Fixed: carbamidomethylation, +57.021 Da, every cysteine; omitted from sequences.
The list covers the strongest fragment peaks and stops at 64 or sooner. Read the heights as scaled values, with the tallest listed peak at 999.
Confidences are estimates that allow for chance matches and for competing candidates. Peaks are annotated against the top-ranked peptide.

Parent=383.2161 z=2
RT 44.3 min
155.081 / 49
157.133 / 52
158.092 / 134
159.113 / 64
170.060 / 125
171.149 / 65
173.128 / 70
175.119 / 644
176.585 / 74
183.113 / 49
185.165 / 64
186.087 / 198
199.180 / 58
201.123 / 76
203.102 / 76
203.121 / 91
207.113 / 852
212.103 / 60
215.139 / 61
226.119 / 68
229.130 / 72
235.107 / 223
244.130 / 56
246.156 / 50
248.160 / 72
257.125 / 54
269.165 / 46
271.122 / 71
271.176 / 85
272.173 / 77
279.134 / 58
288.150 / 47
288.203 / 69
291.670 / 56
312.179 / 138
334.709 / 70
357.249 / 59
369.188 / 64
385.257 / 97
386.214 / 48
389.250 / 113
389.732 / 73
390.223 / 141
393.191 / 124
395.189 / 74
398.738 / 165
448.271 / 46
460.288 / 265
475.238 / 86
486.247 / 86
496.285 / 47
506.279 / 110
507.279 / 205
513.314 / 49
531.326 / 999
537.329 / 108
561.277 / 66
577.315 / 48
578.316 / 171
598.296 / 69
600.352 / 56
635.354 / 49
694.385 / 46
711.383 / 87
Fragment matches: 158.092 [y1-NH3] | 175.119 [y1] | 207.113 [a2] | 215.139 [int TL] | 226.119 [int AAT-H2O] | 235.107 [b2] | 244.130 [int AAT] | 271.176 [y2-NH3] | 288.203 [y2] | 389.250 [y3] | 460.288 [y4] | 513.314 [y5-H2O] | 531.326 [y5] | 694.385 [y6]
Assignment: AYAATLR
Posterior probability: 99%
Modifications: none
Chemical formula: C34H56N10O10
Calculated monoisotopic mass: 764.4181 Da
Precursor error: -0.6 ppm
Explained intensity: 47%
Backbone bonds with an ion: 6 of 6
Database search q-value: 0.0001
Order not fixed by the main ion series: none

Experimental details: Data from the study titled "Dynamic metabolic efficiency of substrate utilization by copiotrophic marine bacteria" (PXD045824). The study's record names Alteromonas macleodii and Ruegeria pomeroyi DSS-3. Sample conditions: strain: DSS-3; material: cells; medium: acetate. Protease: trypsin. The instrument was Orbitrap Fusion.